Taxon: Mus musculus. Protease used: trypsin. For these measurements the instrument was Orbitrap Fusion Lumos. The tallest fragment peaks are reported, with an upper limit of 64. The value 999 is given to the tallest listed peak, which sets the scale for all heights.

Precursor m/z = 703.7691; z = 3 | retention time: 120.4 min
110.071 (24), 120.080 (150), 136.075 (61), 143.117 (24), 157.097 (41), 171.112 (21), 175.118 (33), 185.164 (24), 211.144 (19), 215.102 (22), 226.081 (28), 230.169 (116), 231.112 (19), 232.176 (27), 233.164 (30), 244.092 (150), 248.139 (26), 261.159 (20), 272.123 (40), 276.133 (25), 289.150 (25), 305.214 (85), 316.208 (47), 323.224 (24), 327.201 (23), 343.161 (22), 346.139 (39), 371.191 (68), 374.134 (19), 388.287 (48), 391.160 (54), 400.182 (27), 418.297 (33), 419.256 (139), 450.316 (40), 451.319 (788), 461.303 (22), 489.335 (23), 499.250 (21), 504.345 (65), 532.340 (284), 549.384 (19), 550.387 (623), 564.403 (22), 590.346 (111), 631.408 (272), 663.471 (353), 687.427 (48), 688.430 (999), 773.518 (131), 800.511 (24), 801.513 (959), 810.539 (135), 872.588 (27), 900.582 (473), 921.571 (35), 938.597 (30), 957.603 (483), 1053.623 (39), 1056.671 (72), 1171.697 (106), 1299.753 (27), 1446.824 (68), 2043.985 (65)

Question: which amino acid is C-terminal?
Lysine (K).

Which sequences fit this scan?
- (tmtpro)-NIVGLVGVDQFLVK(tmtpro)	99%

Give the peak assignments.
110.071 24 ?
120.080 150 immonium F
136.075 61 ?
143.117 24 int GL-28
157.097 41 int VG
171.112 21 int GL
175.118 33 ?
185.164 24 ?
211.144 19 ?
215.102 22 int VD
226.081 28 ?
230.169 116 ?
231.112 19 ?
232.176 27 ?
233.164 30 int FL-28
244.092 150 int DQ
248.139 26 int QF-28
261.159 20 int FL
272.123 40 int GVD
276.133 25 int QF
289.150 25 ?
305.214 85 cleaved tag
316.208 47 ?
323.224 24 ?
327.201 23 int GLVG
343.161 22 int VDQ
346.139 39 ?
371.191 68 int VGVD
374.134 19 ?
388.287 48 ?
391.160 54 int DQF
400.182 27 int GVDQ
418.297 33 ?
419.256 139 b1
450.316 40 ?
451.319 788 y1
461.303 22 ?
489.335 23 ?
499.250 21 ?
504.345 65 a2
532.340 284 b2
549.384 19 ?
550.387 623 y2
564.403 22 ?
590.346 111 ?
631.408 272 b3
663.471 353 y3
687.427 48 ?
688.430 999 b4
773.518 131 a5
800.511 24 ?
801.513 959 b5
810.539 135 y4
872.588 27 a6
900.582 473 b6
921.571 35 y5-17
938.597 30 y5
957.603 483 b7
1053.623 39 y6
1056.671 72 b8
1171.697 106 b9
1299.753 27 b10
1446.824 68 b11
2043.985 65 ?

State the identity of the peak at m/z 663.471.
The signal at m/z 663.471 is annotated y3: the last 3 residues (LVK), charge 1+.